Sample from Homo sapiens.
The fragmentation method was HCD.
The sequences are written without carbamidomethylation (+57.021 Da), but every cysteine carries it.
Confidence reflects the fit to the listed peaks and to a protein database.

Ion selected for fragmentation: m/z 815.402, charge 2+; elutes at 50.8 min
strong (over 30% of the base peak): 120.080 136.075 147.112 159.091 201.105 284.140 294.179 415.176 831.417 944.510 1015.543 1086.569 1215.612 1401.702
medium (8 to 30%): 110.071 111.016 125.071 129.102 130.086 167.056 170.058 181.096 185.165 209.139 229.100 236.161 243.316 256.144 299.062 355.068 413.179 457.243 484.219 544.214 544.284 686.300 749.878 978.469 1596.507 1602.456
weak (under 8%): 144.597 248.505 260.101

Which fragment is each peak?
m/z 147.112: y1
m/z 294.179: y2
m/z 457.243: y3
m/z 544.284: y4
m/z 831.417: y7
m/z 944.510: y8
m/z 1015.543: y9
m/z 1086.569: y10
m/z 1215.612: y11
m/z 1401.702: y12
m/z 749.878: y13++
m/z 229.100: b2
m/z 415.176: b3
m/z 544.214: b4
m/z 686.300: b6
m/z 129.102: y1-H2O
m/z 130.086: y1-NH3
m/z 201.105: a2
m/z 256.144: int. PW-CO
m/z 284.140: int. PW
m/z 413.179: int. PWE
m/z 484.219: int. PWEA
m/z 120.080: immonium F
m/z 136.075: immonium Y
m/z 159.091: immonium W

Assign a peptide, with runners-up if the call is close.
MPWEAALSSLSYFK
How sure: very high
Other possibilities: -

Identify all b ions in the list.
b2, b3, b4 and b6.

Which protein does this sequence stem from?
Aminopeptidase N (ANPEP, P15144), residues 693 to 706.

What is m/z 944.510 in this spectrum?
The annotation at m/z 944.510 is y8, which stands for the last 8 residues (LSSLSYFK), charge 1+.

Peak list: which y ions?
y1, y2, y3, y4, y7, y8, y9, y10, y11, y12 and y13.